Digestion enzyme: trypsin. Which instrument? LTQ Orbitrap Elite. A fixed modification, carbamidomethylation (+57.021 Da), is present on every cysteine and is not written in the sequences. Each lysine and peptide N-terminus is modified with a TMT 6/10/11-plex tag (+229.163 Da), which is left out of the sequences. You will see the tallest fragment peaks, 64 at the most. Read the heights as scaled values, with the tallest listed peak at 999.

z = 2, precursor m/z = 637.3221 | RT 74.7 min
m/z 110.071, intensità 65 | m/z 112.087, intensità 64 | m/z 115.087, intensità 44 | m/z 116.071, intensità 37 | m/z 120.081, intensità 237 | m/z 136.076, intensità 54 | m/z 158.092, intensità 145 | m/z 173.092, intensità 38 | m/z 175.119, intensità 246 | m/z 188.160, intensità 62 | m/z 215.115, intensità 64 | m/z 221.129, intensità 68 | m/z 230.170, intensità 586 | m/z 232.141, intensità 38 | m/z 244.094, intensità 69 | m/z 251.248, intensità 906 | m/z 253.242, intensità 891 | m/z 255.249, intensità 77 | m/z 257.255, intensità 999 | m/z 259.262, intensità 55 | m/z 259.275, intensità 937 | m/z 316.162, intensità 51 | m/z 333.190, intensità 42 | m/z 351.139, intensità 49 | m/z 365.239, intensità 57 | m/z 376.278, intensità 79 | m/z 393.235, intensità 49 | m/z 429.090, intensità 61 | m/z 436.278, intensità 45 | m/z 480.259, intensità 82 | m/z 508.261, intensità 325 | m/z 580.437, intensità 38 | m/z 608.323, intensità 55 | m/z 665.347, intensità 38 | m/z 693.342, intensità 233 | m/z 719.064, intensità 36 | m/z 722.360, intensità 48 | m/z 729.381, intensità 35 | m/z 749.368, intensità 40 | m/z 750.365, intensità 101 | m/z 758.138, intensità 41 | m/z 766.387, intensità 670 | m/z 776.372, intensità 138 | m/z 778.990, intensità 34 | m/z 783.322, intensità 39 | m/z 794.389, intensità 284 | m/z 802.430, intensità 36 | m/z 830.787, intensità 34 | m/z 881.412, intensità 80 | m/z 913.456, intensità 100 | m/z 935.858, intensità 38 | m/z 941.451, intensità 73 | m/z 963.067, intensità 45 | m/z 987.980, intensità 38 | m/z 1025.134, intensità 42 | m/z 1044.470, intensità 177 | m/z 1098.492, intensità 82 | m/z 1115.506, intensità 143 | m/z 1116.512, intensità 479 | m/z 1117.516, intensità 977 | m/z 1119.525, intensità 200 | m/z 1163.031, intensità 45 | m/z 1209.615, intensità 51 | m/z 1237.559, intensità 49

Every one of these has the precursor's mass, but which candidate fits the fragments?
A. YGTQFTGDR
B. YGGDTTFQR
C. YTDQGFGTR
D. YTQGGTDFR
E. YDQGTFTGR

E fits best.

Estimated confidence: 99%
Explained peaks: 766.387 is y7+ | 230.170 is tag ion | 508.261 is b2+ | 794.389 is b5+ | 175.119 is y1+ | 120.081 is F immonium | 693.342 is b4+ | 158.092 is y1-NH3+ | 776.372 is b5-H2O+ | 480.259 is y4+ | 881.412 is y8+ | 941.451 is b6+ | 112.087 is R-NH3 immonium | 215.115 is y2-NH3+ | 365.239 is a1+ | 608.323 is a3+ | 136.076 is Y immonium | 316.162 is y3-NH3+ | 393.235 is b1+ | 333.190 is y3+ | 232.141 is y2+ | 665.347 is a4+